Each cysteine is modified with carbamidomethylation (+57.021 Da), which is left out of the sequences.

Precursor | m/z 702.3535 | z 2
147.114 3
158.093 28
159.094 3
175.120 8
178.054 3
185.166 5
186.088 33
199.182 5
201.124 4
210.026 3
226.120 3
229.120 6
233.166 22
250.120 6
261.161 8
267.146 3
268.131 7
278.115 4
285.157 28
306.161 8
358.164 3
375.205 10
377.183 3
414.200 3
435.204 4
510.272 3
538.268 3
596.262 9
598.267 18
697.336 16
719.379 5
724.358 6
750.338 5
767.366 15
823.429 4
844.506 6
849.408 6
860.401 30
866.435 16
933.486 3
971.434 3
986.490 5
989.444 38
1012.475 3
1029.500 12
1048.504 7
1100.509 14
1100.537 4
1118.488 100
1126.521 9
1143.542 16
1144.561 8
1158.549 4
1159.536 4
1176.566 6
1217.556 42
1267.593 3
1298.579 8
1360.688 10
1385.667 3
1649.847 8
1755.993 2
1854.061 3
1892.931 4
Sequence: FLMTLFFENNK
How sure: 85%
Runners-up: another sequence or form (confidence 15%)
Modifications: none
Calculated monoisotopic mass: 1402.6955 Da
Error: -2.2 ppm
Matched intensity: 12%
Bond coverage: 4 of 10
Protein match: Interferon-induced helicase C domain-containing protein 1 (IFIH1, Q9BYX4)
Organism: Homo sapiens
Neutral mass: 1402.692 Da
Fragment ions: 147.114 y(1); 233.166 a(2); 261.161 b(2); 375.205 y(3); 1029.500 b(8); 1126.521 b(9)-NH3; 1143.542 b(9)

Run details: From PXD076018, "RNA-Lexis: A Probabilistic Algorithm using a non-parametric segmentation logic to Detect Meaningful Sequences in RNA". Sample source (organism): Homo sapiens. The proteins had been digested by trypsin. Note that the instrument was Orbitrap Exploris 480. Where isotope peaks gave a fragment's charge, it was converted to its singly charged m/z.